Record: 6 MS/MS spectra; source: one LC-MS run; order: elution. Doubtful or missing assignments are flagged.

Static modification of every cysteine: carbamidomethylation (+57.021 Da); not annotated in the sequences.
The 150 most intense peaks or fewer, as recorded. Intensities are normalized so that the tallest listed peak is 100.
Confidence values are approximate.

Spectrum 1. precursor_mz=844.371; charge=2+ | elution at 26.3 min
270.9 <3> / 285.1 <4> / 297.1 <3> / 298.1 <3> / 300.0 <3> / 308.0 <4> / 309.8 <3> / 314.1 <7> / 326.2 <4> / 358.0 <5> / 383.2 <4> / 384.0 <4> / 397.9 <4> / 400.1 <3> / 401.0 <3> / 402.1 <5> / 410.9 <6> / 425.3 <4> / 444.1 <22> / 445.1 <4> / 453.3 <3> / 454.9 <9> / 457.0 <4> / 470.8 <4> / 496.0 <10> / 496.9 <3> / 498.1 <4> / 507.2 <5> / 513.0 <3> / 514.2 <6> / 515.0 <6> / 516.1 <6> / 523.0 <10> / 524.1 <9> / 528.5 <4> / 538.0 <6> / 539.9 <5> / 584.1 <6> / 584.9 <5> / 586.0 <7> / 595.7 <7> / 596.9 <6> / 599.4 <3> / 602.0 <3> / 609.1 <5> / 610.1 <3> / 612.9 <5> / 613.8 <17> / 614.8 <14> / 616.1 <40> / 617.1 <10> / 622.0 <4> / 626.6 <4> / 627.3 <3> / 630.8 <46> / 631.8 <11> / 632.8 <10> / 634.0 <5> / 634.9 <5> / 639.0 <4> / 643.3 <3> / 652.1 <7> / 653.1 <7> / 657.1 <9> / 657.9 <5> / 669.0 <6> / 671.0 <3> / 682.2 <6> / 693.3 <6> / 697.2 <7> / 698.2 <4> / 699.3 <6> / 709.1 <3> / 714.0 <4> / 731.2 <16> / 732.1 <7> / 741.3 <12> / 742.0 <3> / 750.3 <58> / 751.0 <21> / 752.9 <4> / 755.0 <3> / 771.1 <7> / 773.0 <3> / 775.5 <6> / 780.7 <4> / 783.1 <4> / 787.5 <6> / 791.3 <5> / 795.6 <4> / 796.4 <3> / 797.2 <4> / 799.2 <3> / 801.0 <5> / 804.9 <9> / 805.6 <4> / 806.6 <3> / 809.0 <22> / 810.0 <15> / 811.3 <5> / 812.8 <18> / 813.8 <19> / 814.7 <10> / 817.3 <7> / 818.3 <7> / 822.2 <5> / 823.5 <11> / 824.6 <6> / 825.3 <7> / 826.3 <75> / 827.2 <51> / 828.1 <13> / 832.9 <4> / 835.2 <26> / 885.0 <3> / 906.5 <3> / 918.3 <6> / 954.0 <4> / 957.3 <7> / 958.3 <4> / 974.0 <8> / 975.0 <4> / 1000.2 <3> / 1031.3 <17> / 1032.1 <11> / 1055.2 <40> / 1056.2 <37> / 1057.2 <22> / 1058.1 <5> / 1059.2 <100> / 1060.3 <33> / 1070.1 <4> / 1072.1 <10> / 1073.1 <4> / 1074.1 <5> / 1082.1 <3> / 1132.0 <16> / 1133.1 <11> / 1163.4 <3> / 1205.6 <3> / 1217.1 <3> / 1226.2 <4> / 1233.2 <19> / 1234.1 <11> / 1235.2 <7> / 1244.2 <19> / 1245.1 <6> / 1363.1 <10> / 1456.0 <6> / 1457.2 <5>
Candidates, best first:
* TSHETTGGWDTAPDGR: 99%
Bond coverage: 8 of 15; Cleavage: one end was not made by the enzyme; Stretches of unproven order: T1-S2, H3-E4, P13-R16
Fragment annotation: b3-H2O at 308.0, y4 at 444.1, y4 M+1 at 445.1, b4 at 454.9, y5-NH3 at 498.1, y5 at 515.0, b5-H2O at 538.0, y6 at 616.1, y6 M+1 at 617.1, b6 at 657.1, b6 M+1 at 657.9, y7 at 731.2, y7 M+1 at 732.1, y14-H2O 2+ at 741.3, y14 2+ at 750.3, b8 at 771.1, p-H2O 2+ at 835.2, y10 at 1031.3, y10 M+1 at 1032.1, b10 at 1072.1, b10 M+1 at 1073.1, y12 at 1233.2, y12 M+1 at 1234.1, b12 at 1244.2, b12 M+1 at 1245.1

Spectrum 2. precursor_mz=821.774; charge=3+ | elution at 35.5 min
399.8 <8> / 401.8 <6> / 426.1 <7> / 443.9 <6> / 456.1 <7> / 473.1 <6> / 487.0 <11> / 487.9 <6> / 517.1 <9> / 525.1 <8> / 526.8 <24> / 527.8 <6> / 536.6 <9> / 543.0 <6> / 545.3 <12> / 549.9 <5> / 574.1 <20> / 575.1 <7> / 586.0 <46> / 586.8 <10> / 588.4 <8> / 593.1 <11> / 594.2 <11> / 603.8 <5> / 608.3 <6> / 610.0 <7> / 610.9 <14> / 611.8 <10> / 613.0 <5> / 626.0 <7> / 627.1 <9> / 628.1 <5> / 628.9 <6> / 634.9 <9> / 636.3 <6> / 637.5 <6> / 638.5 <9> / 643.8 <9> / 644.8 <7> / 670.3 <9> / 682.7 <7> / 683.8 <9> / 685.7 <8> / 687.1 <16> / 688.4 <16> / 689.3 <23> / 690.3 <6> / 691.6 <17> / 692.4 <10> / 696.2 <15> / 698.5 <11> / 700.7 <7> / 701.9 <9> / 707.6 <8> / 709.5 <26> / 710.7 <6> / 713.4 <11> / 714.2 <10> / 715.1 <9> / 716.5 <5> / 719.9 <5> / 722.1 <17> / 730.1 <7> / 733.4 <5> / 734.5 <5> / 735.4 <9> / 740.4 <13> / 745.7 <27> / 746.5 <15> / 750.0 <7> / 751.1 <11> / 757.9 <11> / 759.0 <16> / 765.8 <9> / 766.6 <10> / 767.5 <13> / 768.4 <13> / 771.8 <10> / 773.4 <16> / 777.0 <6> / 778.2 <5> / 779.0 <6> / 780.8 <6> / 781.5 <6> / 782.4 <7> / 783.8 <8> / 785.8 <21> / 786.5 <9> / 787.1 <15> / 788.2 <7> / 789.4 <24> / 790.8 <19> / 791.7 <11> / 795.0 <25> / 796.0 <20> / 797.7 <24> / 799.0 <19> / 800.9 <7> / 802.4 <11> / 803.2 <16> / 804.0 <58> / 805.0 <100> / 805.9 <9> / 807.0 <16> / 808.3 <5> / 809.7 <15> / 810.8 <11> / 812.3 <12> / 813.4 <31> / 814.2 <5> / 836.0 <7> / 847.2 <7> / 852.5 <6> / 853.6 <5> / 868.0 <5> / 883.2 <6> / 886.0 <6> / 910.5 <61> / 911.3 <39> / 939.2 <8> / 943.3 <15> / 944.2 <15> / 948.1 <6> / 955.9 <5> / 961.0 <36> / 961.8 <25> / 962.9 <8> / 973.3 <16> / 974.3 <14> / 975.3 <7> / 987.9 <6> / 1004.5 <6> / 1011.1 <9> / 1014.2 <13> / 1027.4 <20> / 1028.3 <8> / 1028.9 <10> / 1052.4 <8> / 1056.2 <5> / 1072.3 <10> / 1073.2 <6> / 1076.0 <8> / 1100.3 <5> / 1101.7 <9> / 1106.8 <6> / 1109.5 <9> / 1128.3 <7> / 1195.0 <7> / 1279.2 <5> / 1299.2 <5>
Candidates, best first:
* VENTVTPKPDNPVVCVKPVTNR: 90%
Bond coverage: 5 of 21; Stretches of unproven order: V1-V5, P7-N11, P12-C15, V16-K17, P18-R22
Fragment annotation: y5 at 586.0, y11 2+ at 634.9, y7 at 813.4, y7 M+1 at 814.2, y16 2+ at 910.5, y17 2+ at 961.0

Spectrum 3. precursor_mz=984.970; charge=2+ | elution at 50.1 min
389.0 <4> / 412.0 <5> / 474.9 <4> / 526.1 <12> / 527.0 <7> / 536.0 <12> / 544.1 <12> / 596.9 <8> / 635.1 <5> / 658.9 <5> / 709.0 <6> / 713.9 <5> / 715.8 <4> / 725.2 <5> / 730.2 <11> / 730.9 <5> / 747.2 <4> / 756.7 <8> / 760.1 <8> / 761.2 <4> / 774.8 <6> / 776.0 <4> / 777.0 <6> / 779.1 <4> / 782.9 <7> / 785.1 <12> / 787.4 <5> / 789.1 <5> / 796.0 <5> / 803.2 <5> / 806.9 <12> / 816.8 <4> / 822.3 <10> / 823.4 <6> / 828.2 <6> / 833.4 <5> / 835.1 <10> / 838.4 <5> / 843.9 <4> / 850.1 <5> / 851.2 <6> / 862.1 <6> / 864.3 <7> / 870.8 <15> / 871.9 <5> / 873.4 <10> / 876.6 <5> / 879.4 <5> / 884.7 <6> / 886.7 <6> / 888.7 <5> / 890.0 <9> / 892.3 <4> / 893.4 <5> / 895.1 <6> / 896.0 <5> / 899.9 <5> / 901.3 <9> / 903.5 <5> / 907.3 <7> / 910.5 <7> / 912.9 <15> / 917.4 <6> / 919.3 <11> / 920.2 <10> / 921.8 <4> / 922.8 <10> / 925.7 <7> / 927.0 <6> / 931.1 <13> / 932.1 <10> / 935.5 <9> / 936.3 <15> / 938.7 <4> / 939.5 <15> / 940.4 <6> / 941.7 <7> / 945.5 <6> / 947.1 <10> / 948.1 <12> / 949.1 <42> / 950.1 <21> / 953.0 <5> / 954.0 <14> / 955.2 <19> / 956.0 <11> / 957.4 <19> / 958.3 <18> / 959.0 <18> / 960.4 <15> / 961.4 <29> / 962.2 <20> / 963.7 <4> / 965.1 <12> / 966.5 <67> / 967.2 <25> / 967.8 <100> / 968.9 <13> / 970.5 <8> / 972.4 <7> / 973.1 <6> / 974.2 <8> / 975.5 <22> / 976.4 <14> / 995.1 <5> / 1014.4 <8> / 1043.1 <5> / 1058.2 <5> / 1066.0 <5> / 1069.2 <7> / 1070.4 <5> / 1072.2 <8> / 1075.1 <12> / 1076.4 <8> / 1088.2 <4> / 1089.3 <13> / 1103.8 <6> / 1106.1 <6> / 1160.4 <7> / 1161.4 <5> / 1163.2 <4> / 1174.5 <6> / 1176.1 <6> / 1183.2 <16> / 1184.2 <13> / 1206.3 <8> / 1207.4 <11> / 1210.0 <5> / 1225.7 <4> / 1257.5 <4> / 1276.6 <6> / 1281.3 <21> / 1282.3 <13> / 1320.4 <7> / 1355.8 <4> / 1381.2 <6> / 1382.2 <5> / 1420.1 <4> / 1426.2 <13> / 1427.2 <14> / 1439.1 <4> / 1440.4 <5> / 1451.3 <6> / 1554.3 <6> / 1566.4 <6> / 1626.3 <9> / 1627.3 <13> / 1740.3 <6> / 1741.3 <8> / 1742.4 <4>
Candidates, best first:
* CQIDAYQDTLYAHTLR picked at isotope +1: 80%
* none of these: 20%
Fragment annotation: y4 at 526.1, y7 at 873.4, b7 at 879.4, p-H2O 2+ at 975.5

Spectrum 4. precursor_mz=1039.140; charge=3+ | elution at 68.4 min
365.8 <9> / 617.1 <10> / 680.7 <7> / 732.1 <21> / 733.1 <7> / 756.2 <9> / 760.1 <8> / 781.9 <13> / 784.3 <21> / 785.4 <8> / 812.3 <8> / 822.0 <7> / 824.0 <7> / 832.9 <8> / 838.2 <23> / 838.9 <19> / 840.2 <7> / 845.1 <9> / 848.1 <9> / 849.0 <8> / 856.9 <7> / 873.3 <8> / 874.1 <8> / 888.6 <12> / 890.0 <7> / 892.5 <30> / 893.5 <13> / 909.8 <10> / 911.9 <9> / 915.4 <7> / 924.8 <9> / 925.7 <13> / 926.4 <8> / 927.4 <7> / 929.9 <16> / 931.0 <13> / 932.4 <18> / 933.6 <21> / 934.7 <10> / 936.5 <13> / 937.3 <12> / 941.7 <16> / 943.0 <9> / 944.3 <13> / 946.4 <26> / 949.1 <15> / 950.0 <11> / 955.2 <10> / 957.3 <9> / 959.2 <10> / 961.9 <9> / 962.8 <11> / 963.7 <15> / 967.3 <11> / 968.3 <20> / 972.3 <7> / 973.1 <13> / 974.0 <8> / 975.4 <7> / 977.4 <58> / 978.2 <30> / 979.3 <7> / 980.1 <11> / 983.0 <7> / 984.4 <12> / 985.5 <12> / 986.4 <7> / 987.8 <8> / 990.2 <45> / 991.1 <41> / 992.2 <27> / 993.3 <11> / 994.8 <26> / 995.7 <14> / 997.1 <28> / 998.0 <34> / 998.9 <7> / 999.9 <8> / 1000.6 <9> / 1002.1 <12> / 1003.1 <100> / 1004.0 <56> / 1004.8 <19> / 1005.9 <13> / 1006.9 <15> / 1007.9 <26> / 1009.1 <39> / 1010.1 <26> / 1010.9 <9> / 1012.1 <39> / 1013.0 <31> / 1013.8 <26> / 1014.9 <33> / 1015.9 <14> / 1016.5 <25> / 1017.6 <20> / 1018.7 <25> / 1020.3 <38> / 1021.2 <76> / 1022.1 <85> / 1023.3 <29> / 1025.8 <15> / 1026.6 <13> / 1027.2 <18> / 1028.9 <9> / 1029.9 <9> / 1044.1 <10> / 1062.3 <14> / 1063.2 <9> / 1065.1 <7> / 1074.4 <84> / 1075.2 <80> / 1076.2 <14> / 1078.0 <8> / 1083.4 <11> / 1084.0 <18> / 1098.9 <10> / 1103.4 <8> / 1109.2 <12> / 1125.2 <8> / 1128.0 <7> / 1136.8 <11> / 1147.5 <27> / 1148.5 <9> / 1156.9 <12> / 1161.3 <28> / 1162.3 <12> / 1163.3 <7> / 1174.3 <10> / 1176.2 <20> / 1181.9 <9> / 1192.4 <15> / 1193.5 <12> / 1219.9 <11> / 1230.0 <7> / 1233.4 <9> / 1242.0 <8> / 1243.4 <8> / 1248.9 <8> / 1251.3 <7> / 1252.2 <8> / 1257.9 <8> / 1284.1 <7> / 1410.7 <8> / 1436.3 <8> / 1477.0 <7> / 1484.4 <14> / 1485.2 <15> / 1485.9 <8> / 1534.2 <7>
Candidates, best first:
* AGACSTCAGLLVSGEVDQSDGSFLDDNQIK picked at isotope +1: 75%
* none of these: 25%
Fragment annotation: y8-NH3 at 975.4, y18 2+ at 977.4, b20 2+ at 990.2, y19 2+ at 1027.2, b22 2+ or b11 at 1062.3, b24 2+ at 1192.4, y24 2+ at 1284.1

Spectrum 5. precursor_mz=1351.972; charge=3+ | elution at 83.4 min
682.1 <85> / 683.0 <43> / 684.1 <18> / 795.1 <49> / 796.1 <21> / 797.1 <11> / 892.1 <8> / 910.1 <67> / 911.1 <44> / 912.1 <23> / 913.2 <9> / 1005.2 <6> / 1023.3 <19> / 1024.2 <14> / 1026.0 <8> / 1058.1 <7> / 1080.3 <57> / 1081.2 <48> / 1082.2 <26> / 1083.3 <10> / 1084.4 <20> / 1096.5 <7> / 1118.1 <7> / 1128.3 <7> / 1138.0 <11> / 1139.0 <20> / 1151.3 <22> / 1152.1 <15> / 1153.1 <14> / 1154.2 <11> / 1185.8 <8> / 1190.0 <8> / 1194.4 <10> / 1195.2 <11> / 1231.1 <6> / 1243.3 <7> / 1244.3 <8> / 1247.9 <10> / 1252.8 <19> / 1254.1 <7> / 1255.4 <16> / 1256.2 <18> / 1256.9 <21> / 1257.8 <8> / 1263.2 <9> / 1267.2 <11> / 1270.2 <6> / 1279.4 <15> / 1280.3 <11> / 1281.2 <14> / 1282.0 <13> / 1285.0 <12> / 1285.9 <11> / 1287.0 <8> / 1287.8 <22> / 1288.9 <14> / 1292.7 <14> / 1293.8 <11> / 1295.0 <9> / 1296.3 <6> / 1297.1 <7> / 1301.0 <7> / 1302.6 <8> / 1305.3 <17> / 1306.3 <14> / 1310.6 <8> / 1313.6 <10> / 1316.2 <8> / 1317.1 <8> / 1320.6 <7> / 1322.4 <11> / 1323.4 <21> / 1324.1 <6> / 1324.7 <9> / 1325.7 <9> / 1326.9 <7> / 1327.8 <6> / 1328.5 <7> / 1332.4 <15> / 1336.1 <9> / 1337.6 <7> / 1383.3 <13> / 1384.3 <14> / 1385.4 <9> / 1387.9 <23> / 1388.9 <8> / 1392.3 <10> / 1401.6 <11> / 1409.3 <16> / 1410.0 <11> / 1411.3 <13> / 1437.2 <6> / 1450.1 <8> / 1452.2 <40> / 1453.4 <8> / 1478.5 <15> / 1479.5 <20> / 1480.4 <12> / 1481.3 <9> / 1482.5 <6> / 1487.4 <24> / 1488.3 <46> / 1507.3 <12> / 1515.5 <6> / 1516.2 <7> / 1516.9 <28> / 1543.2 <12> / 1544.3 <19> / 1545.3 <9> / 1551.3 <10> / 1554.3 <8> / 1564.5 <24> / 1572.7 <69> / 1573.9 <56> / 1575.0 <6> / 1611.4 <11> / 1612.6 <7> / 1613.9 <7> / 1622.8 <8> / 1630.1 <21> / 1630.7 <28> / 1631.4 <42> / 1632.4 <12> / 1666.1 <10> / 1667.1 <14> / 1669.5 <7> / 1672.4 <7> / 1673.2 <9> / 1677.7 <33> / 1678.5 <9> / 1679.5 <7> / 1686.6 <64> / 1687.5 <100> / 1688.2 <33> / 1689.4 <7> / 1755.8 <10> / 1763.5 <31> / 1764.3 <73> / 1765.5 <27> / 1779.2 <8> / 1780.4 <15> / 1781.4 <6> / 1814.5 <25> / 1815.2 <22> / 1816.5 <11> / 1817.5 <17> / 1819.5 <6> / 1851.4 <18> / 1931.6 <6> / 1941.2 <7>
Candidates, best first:
* VTLITPSGKQ(+0.98)EVECPDDQYILDAAEEAGIDLPYSCR: 70%
* VTLITPSGKQEVECPDDQ(+0.98)YILDAAEEAGIDLPYSCR: 10%
* none of these: 20%
The doubt is over which residue is modified.
Fragment annotation under the best match: y5 at 682.1, y5 M+1 at 683.0, y6 at 795.1, y6 M+1 at 796.1, y7-H2O at 892.1, y7 at 910.1, y7 M+1 at 911.1, y8-H2O at 1005.2, y8 at 1023.3, y8 M+1 at 1024.2, y9 at 1080.3, b20 2+ at 1138.0, y10 at 1151.3, y10 M+1 at 1152.1, b21 2+ at 1194.4, y22 2+ at 1256.2, y23 2+ at 1336.1, y12 at 1409.3, y25 2+ at 1450.1, b26 2+ at 1452.2, b27 2+ at 1487.4, b28 2+ at 1516.2, b29 2+ at 1572.7, b30 2+ at 1630.1, b31-H2O 2+ at 1677.7, b31 2+ at 1686.6, b16 at 1755.8, y31 2+ at 1763.5, y32 2+ at 1814.5

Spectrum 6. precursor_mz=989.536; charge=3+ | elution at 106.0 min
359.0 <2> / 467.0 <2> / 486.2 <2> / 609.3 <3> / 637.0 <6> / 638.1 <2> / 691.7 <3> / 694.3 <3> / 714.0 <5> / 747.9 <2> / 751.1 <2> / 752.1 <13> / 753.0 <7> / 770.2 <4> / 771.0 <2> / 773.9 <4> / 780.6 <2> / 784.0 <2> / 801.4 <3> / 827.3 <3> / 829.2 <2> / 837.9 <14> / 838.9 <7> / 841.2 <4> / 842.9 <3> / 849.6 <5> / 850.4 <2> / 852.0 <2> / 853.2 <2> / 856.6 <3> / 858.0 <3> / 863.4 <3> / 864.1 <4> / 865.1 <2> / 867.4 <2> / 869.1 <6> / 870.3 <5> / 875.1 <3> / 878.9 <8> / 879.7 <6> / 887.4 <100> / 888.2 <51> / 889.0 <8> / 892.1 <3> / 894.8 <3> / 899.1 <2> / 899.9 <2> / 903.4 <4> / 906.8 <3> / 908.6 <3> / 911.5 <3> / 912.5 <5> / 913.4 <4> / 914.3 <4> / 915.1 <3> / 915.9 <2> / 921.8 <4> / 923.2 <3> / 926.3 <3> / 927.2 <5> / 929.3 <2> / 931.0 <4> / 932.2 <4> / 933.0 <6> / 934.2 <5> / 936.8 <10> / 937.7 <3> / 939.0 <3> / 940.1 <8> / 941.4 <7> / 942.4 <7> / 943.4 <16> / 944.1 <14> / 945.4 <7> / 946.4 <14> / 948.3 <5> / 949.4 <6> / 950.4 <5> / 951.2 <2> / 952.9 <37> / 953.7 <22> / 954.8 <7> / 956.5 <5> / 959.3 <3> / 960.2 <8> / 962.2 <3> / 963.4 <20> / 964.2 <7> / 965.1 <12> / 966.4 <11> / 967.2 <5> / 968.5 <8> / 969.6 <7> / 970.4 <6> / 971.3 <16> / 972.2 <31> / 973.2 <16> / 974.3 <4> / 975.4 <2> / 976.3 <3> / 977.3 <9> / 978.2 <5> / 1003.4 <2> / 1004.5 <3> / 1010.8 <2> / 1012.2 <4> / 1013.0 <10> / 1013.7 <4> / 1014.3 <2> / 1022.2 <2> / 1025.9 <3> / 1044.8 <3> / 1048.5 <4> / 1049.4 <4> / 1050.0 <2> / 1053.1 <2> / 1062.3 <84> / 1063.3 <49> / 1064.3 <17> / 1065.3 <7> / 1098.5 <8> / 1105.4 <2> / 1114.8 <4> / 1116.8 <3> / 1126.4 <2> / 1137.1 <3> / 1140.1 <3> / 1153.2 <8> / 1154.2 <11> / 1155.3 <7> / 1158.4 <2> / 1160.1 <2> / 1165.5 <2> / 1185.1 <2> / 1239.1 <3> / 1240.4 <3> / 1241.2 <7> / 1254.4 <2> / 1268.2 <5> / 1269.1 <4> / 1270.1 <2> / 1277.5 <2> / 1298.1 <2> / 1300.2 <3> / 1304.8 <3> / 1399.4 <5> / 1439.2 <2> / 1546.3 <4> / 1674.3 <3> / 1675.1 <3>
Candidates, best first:
* VGLVAPIDVVVPPGNTGLDPSQTSFFQVL: 70%
* none of these: 30%
Fragment annotation: y18-H2O 2+ at 944.1, b10 at 963.4, b10 M+1 at 964.2, b11 at 1062.3, b11 M+1 at 1063.3

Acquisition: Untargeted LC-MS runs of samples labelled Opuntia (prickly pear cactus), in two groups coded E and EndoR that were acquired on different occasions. The enzyme used for digestion was trypsin. Acquired with CID fragmentation. Expect fragment mass errors of up to 0.5 m/z.